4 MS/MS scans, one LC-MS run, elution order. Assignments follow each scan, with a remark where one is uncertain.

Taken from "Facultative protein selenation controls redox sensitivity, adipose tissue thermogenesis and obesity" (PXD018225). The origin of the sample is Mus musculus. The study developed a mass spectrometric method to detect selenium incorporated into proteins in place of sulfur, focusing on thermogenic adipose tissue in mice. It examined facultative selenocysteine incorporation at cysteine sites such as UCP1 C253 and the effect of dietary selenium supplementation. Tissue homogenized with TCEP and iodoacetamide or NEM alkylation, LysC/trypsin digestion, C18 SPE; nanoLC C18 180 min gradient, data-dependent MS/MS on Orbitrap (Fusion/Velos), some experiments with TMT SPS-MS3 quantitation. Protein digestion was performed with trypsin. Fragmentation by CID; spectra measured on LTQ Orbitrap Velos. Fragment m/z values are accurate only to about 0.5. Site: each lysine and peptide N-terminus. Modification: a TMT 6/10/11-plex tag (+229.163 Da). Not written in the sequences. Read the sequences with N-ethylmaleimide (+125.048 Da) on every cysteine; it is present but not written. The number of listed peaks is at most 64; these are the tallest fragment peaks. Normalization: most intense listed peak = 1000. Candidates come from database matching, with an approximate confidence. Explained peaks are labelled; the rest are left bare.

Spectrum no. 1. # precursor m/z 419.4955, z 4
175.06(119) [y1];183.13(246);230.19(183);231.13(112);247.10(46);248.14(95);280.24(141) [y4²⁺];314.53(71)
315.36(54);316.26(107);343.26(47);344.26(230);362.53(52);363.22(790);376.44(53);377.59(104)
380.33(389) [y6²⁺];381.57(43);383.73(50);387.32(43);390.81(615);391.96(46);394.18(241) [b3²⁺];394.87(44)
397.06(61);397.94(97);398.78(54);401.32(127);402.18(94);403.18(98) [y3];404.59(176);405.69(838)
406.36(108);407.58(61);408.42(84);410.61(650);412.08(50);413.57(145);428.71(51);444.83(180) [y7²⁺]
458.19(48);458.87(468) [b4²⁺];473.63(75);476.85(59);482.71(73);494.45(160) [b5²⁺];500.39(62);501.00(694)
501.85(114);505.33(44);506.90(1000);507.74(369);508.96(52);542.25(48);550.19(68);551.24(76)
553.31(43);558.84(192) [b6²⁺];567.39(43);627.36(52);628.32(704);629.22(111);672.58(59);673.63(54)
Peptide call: AKEEAERLDR [fairly confident]

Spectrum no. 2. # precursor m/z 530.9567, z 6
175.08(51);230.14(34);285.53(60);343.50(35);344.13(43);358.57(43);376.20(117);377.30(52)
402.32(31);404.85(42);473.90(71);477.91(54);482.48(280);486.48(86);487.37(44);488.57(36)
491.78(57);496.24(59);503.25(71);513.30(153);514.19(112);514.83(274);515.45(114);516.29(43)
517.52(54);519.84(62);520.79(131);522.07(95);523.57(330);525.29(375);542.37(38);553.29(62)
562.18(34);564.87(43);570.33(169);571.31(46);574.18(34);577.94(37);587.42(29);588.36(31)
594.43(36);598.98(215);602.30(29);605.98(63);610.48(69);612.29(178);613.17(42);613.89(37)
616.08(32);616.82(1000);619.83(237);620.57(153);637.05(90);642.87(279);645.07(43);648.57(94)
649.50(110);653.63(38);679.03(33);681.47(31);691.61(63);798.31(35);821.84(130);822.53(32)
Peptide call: unknown

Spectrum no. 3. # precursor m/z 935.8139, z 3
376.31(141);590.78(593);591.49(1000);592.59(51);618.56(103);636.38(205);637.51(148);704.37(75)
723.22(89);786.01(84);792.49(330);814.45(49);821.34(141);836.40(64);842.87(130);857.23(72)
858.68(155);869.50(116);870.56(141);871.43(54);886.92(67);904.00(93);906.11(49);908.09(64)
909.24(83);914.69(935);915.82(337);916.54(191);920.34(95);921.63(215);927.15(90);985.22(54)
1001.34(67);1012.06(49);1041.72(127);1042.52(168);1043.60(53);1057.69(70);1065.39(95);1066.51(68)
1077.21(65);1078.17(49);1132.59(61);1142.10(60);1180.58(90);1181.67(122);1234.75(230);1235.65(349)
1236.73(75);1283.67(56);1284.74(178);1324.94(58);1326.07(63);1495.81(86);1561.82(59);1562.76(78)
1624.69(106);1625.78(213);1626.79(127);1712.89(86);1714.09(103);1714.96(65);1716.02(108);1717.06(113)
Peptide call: unassigned

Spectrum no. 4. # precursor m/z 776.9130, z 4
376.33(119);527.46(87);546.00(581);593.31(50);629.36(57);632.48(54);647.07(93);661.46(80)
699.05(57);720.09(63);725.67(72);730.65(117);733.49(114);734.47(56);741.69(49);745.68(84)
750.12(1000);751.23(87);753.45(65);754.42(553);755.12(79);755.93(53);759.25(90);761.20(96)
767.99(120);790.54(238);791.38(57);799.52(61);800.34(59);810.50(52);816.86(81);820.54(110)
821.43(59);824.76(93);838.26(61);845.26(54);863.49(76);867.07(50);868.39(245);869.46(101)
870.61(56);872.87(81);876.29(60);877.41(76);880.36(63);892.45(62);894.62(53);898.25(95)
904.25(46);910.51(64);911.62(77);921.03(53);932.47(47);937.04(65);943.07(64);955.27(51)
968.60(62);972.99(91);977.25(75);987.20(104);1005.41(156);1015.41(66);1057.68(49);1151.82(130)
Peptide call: no peptide assigned